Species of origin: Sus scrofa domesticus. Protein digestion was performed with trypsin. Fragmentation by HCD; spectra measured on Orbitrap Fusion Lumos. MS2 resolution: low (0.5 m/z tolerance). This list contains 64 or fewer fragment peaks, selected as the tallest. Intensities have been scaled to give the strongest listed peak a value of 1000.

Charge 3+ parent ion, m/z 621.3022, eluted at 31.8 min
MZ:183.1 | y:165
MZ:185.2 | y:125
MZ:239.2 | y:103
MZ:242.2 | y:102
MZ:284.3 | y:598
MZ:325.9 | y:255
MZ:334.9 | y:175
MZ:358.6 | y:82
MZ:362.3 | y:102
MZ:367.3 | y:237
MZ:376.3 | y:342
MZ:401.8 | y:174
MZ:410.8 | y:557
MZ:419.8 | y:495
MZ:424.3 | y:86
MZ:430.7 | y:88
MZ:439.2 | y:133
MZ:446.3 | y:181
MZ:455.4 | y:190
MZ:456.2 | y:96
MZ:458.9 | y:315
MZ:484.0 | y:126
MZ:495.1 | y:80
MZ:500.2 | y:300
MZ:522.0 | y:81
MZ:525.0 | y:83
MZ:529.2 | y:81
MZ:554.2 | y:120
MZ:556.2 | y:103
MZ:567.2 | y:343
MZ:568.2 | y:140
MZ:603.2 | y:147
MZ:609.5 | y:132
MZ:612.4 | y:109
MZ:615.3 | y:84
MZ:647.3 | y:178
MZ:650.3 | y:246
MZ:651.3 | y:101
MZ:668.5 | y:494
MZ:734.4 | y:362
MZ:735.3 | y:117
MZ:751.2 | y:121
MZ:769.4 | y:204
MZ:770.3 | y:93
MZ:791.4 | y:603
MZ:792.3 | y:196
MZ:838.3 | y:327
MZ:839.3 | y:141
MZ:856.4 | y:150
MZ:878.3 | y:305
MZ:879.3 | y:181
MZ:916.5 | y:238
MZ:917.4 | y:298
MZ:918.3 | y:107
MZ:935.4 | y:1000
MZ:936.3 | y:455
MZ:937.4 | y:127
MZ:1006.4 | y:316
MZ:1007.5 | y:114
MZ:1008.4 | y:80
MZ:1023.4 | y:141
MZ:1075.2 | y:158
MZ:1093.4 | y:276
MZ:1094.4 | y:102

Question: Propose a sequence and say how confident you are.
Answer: HTSLQTTSAGSGSFTDVR[Label:13C(6)15N(4)]
P(correct): 99%
Competing matches: none found

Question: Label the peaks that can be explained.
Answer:
* 185.2 = y1
* 239.2 = b2
* 284.3 = y2
* 334.9 = b6(2+)
* 439.2 = b4
* 455.4 = b9-H2O(2+)
* 500.2 = y4
* 567.2 = b5
* 568.2 = b5 isotope
* 615.3 = precursor-H2O(3+)
* 647.3 = y5
* 650.3 = b6-H2O
* 651.3 = b6-H2O isotope
* 734.4 = y6
* 735.3 = y6 isotope
* 751.2 = b7-H2O
* 791.4 = y7
* 792.3 = y7 isotope
* 838.3 = b8-H2O
* 856.4 = b8
* 878.3 = y8
* 879.3 = y8 isotope
* 935.4 = y9
* 936.3 = y9 isotope
* 1006.4 = y10
* 1007.5 = y10 isotope
* 1093.4 = y11
* 1094.4 = y11 isotope

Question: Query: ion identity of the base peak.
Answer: m/z 935.4 = y9; the last 9 residues (GSGSFTDVR), charge 1+.

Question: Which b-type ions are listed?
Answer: b2, b4, b5, b6 and b8.

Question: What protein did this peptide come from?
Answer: Fibronectin (FN1, A0A8D1VDG8), residues 274 to 291 (not unique: other genes encoding it, 10).

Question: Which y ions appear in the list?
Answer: y1, y2, y4, y5, y6, y7, y8, y9, y10 and y11.